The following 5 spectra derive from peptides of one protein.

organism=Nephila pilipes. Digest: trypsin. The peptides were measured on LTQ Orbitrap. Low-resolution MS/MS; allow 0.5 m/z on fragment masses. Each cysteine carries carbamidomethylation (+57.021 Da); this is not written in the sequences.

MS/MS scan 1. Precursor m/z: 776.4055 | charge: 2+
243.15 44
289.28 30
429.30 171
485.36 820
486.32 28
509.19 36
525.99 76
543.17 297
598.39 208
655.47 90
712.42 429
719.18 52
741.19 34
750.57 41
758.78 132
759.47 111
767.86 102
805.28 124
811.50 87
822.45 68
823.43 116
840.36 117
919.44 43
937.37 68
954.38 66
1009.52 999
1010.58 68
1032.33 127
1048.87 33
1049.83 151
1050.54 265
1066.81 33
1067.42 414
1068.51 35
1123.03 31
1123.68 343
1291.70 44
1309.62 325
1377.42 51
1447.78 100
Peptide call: NQWNPTVNLPVNR, firm
Assigned peaks:
m/z 289.28: y2
m/z 485.36: y4
m/z 598.39: y5
m/z 712.42: y6
m/z 811.50: y7
m/z 1009.52: y9
m/z 1123.68: y10
m/z 1309.62: y11
m/z 655.47: y11 2+
m/z 243.15: b2
m/z 429.30: b3
m/z 543.17: b4
m/z 741.19: b6
m/z 840.36: b7
m/z 954.38: b8
m/z 1067.42: b9
m/z 1291.70: y11-H2O
m/z 822.45: b7-H2O
m/z 823.43: b7-NH3
m/z 937.37: b8-NH3
m/z 1050.54: b9-NH3
m/z 486.32: y4 M+1
m/z 1010.58: y9 M+1
m/z 1068.51: b9 M+1

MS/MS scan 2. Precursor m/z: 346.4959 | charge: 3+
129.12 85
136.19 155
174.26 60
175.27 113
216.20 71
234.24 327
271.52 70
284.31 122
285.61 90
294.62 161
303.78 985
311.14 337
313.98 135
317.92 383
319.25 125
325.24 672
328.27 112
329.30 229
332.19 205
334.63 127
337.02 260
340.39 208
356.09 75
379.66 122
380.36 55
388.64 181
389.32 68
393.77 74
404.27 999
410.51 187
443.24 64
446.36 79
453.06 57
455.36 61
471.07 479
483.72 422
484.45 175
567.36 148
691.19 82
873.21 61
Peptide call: AM[Oxidation]HDYGLSK, firm
Assigned peaks:
m/z 234.24: y2
m/z 174.26: y3 2+
m/z 404.27: y4
m/z 567.36: y5
m/z 284.31: y5 2+
m/z 410.51: y7 2+
m/z 483.72: y8 2+
m/z 356.09: b3
m/z 471.07: b4
m/z 317.92: b5 2+
m/z 691.19: b6
m/z 446.36: b8 2+
m/z 129.12: y1-H2O
m/z 216.20: y2-H2O
m/z 329.30: y3-H2O
m/z 453.06: b4-H2O
m/z 393.77: b7-H2O 2+
m/z 328.27: a3
m/z 136.19: imm. Y

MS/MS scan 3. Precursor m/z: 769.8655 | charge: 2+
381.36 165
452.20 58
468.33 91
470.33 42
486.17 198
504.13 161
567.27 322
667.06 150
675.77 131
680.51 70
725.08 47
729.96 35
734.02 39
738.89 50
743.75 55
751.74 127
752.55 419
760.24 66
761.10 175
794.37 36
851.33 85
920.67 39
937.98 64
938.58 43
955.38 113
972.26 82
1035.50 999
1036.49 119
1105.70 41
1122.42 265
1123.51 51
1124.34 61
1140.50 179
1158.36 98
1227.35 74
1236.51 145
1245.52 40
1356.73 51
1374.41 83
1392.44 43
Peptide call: TSNNSPSGNIWSFK, firm
Assigned peaks:
m/z 381.36: y3
m/z 567.27: y4
m/z 680.51: y5
m/z 794.37: y6
m/z 851.33: y7
m/z 938.58: y8
m/z 1035.50: y9
m/z 1122.42: y10
m/z 1236.51: y11
m/z 675.77: y12 2+
m/z 504.13: b5
m/z 972.26: b10
m/z 1158.36: b11
m/z 1245.52: b12
m/z 1392.44: b13
m/z 486.17: b5-H2O
m/z 955.38: b10-NH3
m/z 1140.50: b11-H2O
m/z 1227.35: b12-H2O
m/z 1374.41: b13-H2O
m/z 761.10: prec-H2O 2+
m/z 1036.49: y9 M+1
m/z 1123.51: y10 M+1

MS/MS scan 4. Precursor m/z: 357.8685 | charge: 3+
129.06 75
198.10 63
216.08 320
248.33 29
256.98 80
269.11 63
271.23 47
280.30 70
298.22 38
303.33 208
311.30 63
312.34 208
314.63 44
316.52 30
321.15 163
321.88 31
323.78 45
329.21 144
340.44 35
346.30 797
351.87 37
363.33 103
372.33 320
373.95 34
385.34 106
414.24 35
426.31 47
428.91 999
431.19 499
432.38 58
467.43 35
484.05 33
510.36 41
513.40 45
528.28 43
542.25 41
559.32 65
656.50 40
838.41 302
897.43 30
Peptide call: SKIPSQQQR, firm
Assigned peaks:
m/z 303.33: y2
m/z 431.19: y3
m/z 559.32: y4
m/z 280.30: y4 2+
m/z 323.78: y5 2+
m/z 372.33: y6 2+
m/z 428.91: y7 2+
m/z 216.08: b2
m/z 329.21: b3
m/z 426.31: b4
m/z 513.40: b5
m/z 321.15: b6 2+
m/z 385.34: b7 2+
m/z 897.43: b8
m/z 414.24: y3-NH3
m/z 363.33: y6-H2O 2+
m/z 198.10: b2-H2O
m/z 311.30: b3-H2O
m/z 312.34: b6-H2O 2+ or b3-NH3
m/z 432.38: y3 M+1

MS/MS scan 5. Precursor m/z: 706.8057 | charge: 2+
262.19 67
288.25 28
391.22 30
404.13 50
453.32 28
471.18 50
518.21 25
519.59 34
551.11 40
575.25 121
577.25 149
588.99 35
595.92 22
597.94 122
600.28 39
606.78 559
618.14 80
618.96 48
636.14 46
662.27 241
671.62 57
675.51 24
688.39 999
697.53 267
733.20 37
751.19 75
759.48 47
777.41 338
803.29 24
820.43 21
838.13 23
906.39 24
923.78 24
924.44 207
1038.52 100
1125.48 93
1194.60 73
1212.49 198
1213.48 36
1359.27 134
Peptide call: SISSNFDSGNNDR, firm
Assigned peaks:
m/z 404.13: y3
m/z 518.21: y4
m/z 575.25: y5
m/z 662.27: y6
m/z 777.41: y7
m/z 924.44: y8
m/z 1038.52: y9
m/z 1125.48: y10
m/z 1212.49: y11
m/z 606.78: y11 2+
m/z 288.25: b3
m/z 636.14: b6
m/z 751.19: b7
m/z 759.48: y7-H2O
m/z 906.39: y8-H2O
m/z 1194.60: y11-H2O
m/z 597.94: y11-H2O 2+
m/z 471.18: b5-H2O
m/z 618.14: b6-H2O
m/z 733.20: b7-H2O
m/z 820.43: b8-H2O
m/z 697.53: prec-H2O 2+
m/z 1213.48: y11 M+1

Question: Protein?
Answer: Tubuliform egg casing silk strands structural domain-containing protein (NPIL_571941, A0A8X6MY14).